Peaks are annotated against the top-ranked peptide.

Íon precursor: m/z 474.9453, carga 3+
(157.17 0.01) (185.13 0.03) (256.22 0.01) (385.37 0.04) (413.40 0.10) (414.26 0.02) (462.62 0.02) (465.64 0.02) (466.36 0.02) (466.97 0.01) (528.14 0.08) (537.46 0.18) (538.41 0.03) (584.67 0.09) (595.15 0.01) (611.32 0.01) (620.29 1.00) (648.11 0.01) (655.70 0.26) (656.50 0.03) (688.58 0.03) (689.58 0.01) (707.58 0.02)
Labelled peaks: 528.14 (y8(2+)), 584.67 (y9(2+)), 620.29 (y10(2+)), 655.70 (y11(2+)), 185.13 (b2)
Candidate: LAALIQHEFRPK, fairly confident, 90%
Modifications: none; Formula: C66H107N19O16; Explained intensity: 71%; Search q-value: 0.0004; From protein: Uncharacterized protein (SELMODRAFT_156847, D8SN26); Precursor neutral mass: 1421.814 Da; Residues whose order the peaks leave open: I5-K12

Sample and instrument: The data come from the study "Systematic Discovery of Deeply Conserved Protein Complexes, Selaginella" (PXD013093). Organism: Selaginella moellendorffii. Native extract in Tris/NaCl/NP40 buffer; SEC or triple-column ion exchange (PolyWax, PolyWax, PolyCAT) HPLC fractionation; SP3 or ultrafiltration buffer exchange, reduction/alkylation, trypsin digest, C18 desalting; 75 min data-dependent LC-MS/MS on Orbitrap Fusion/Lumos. Sample details: run type: fraction series; material: green tissue; extract: native protein extract, size exclusion chromatography; fraction: SEC fraction 05. Digest: trypsin. Instrument used: Orbitrap Fusion Lumos. The fragment scans are low resolution (about ±0.5 m/z).